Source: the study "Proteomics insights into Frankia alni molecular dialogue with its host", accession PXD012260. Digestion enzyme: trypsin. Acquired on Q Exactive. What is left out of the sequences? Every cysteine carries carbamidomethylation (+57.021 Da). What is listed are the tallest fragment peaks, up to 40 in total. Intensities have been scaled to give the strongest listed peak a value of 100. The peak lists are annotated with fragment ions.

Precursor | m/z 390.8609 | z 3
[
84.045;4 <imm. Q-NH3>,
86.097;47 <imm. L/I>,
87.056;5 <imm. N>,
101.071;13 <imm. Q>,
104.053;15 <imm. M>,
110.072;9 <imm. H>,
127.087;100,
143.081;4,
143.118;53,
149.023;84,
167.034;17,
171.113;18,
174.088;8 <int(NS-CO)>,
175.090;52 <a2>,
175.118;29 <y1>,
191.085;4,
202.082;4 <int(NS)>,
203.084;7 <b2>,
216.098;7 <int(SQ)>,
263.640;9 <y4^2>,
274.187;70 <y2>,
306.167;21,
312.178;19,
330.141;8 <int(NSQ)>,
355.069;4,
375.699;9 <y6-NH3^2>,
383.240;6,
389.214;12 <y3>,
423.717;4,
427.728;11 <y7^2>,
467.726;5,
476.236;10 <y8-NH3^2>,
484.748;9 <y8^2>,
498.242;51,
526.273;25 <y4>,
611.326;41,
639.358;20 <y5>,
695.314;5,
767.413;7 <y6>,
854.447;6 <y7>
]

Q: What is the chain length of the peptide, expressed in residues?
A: Length: 10 residues.

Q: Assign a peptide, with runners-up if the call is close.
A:
* AMNSQLHDVR (99%)

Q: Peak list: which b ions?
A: b2.

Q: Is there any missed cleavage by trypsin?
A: It has none.

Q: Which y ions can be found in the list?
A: y1, y2, y3, y4, y5, y6, y7 and y8.

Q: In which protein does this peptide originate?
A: Dehydrogenase (FRAAL0440, Q0RTI3), residues 613 to 622.